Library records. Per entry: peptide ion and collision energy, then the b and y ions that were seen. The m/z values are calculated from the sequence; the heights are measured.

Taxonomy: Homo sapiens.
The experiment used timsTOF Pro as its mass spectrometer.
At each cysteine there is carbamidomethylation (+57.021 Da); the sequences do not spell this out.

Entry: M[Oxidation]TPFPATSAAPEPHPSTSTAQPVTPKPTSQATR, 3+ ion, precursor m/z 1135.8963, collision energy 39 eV
'493.212','69' (b4);
'590.264','63' (b5);
'641.859','67' (y12^2);
'661.301','75' (b6);
'762.349','14' (b7);
'920.418','81' (b9);
'978.013','67' (y19^2);
'985.543','12' (y9);
'991.455','73' (b10);
'1062.489','83' (b21^2);
'1095.069','66' (y21^2);
'1208.117','63' (y23^2);
'1217.551','24' (b12);
'1243.635','71' (y24^2);
'1373.194','27' (y27^2);
'1457.239','100' (y29^2)

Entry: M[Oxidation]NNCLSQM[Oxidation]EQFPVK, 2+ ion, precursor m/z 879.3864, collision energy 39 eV
'343.234','100' (y3);
'376.129','22' (b3);
'490.302','10' (y4);
'536.159','58' (b4);
'618.361','65' (y5);
'649.243','10' (b5);
'1109.530','31' (y9);
'1222.614','44' (y10);
'1268.470','10' (b10);
'1382.644','39' (y11);
'1415.539','26' (b11)

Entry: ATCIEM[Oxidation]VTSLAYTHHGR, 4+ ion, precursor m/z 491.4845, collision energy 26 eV
'232.140','42' (y2);
'304.157','78' (y5^2);
'369.199','25' (y3);
'385.688','63' (y6^2);
'421.207','64' (y7^2);
'477.749','85' (y8^2);
'506.258','50' (y4);
'521.265','100' (y9^2);
'571.789','77' (y10^2);
'575.249','40' (b5);
'607.306','97' (y5);
'694.841','38' (y12^2);
'722.285','15' (b6);
'759.362','66' (y13^2);
'770.369','70' (y6);
'821.353','24' (b7);
'841.406','47' (y7);
'954.490','37' (y8);
'1041.522','37' (y9);
'1142.570','38' (y10)

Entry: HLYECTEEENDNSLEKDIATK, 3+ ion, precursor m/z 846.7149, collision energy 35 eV
'248.160','38' (y2);
'251.150','25' (b2);
'319.198','53' (y3);
'338.205','49' (y6^2);
'414.214','44' (b3);
'432.282','31' (y4);
'543.256','19' (b4);
'547.309','46' (y5);
'674.341','46' (y12^2);
'675.404','43' (y6);
'703.287','18' (b5);
'804.334','29' (b6);
'804.446','28' (y7);
'917.530','66' (y8);
'933.377','34' (b7);
'1004.562','34' (y9);
'1062.420','34' (b8);
'1062.965','61' (y18^2);
'1110.474','8' (b18^2);
'1144.497','100' (y19^2);
'1145.992','32' (b19^2);
'1196.516','47' (b20^2);
'1201.039','60' (y20^2)

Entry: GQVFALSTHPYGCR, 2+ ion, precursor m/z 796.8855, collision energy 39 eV
'285.156','39' (b3);
'432.224','41' (b4);
'503.261','25' (b5);
'616.345','23' (b6);
'652.287','100' (y5);
'703.377','32' (b7);
'789.346','52' (y6);
'890.394','11' (y7);
'941.484','19' (b9);
'977.426','23' (y8);
'1090.510','39' (y9);
'1201.600','46' (b11)

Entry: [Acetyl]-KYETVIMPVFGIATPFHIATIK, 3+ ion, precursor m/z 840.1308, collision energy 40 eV
'260.197','26' (y2);
'334.176','5' (b2);
'361.245','27' (y3);
'415.250','41' (y7^2);
'432.282','35' (y4);
'454.233','50' (b7^2);
'463.777','47' (y8^2);
'514.300','33' (y9^2);
'545.366','66' (y5);
'552.294','61' (b9^2);
'606.361','31' (y11^2);
'625.828','38' (b10^2);
'634.872','24' (y12^2);
'654.339','38' (b11^2);
'682.425','16' (y6);
'708.406','25' (y13^2);
'710.881','35' (b12^2);
'746.399','55' (b13^2);
'776.419','31' (b6);
'796.923','7' (b14^2);
'806.466','42' (y15^2);
'829.493','29' (y7);
'845.450','32' (b15^2);
'871.987','28' (y16^2);
'907.459','38' (b7);
'926.546','100' (y8);
'928.529','43' (y17^2);
'987.513','30' (b17^2);
'1027.594','25' (y9);
'1028.587','42' (y19^2);
'1079.574','15' (b19^2);
'1098.631','27' (y10);
'1103.581','23' (b9);
'1130.098','6' (b20^2);
'1211.715','14' (y11);
'1250.649','25' (b10);
'1268.736','14' (y12);
'1307.670','13' (b11);
'1415.805','5' (y13);
'1611.926','18' (y15)

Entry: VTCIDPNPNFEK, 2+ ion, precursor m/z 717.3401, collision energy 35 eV
'276.155','41' (y2);
'361.154','64' (b3);
'423.224','50' (y3);
'474.238','8' (b4);
'537.267','15' (y4);
'589.265','73' (b5);
'634.320','81' (y5);
'686.318','28' (b6);
'748.362','32' (y6);
'800.361','10' (b7);
'845.415','95' (y7);
'960.442','100' (y8);
'1011.456','62' (b9);
'1073.526','33' (y9);
'1233.557','27' (y10)